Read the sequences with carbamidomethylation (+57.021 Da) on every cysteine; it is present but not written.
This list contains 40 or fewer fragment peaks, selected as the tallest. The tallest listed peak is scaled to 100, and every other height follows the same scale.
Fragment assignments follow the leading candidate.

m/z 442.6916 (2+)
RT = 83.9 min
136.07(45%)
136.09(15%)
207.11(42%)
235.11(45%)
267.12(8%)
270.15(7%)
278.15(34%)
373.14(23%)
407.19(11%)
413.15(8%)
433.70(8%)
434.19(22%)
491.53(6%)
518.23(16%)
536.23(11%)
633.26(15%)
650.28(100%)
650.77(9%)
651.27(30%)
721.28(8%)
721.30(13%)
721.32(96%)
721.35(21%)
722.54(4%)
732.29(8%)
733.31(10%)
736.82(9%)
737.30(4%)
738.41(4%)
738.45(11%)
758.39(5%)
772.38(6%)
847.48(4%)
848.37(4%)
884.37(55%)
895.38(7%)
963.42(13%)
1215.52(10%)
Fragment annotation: 136.07 imm. Y, 235.11 b2, 278.15 y2, 373.14 internal NEE, 407.19 y3, 433.70 p-18^2+, 518.23 y4-18, 536.23 y4, 633.26 y5-17, 650.28 y5, 721.32 y6, 884.37 p
Top hit: YANEEMK
Probability correct: 99%
Chemical formula: C37H57N9O14S
Monoisotopic mass: 883.3746 Da
Mass error: -6.7 ppm
Bond coverage: 5 of 6
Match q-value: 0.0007
Protein's organism: Helicobacter pylori
Measured neutral mass: 883.369 Da

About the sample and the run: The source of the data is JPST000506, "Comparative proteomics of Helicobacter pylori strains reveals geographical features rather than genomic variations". Conditions of this sample: organism: Helicobacter pylori. Protease: trypsin.